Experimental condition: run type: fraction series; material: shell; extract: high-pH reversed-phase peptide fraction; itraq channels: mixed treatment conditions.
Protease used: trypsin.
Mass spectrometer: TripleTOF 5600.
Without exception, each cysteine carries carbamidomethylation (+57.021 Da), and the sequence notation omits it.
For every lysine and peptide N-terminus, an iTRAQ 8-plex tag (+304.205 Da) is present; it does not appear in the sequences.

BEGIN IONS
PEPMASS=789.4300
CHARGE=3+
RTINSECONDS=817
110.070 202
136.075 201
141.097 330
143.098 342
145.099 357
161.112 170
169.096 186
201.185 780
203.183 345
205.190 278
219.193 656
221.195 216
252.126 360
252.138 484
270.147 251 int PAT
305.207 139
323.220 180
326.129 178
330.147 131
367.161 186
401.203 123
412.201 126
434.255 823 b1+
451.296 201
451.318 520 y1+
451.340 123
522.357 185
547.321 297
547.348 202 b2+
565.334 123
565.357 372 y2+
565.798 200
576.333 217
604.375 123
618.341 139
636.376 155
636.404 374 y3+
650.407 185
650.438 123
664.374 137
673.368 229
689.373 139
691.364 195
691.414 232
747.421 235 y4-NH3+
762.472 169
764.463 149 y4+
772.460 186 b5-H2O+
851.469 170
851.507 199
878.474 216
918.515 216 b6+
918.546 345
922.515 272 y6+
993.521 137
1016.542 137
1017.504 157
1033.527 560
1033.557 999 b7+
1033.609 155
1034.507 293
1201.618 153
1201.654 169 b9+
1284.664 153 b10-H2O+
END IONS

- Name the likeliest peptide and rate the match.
  EIGSVQDPATAAASQANK
ID confidence: 0.99

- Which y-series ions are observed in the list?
  y1, y2, y3, y4 and y6.